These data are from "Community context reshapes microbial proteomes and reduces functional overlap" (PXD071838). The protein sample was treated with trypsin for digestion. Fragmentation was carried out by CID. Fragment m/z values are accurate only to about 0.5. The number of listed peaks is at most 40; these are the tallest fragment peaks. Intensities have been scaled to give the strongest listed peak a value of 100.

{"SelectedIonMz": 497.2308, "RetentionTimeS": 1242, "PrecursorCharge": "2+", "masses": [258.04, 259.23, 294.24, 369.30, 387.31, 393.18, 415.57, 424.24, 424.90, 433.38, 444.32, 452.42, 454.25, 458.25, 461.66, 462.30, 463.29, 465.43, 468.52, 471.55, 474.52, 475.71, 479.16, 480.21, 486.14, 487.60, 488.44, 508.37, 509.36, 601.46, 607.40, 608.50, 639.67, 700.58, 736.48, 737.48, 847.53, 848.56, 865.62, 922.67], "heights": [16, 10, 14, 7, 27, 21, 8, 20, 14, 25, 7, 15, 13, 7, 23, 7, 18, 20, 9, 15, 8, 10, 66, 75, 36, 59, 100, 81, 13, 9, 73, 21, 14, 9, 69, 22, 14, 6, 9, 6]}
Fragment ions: 294.24 = y(2) +M(+15.99)K | 393.18 = y(3) +V | 508.37 = y(4) +D | 607.40 = y(5) +V | 736.48 = y(6) +E | 865.62 = y(7) +E | 433.38 = y(7)++ | 922.67 = y(8) +G | 258.04 = b(3) +AGE | 387.31 = b(4) +E | 486.14 = b(5) +V | 601.46 = b(6) +D | 700.58 = b(7) +V | 847.53 = b(8) +M(+15.99) | 369.30 = b(4)-H2O | 458.25 = a(5) | 488.44 = p-H2O++ | 509.36 = y(4) M+1 | 608.50 = y(5) M+1 | 737.48 = y(6) M+1
Best match: AGEEVDVM(+15.99)K [confident, 99%]
Modifications: oxidation on M8 | Elemental formula: C40H68N10O17S | Calculated mass: 992.4485 Da | Backbone bonds with an ion: 8 of 8 | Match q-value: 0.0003 | Taxon: Butyrivibrio fibrisolvens | Observed mass: 992.447 Da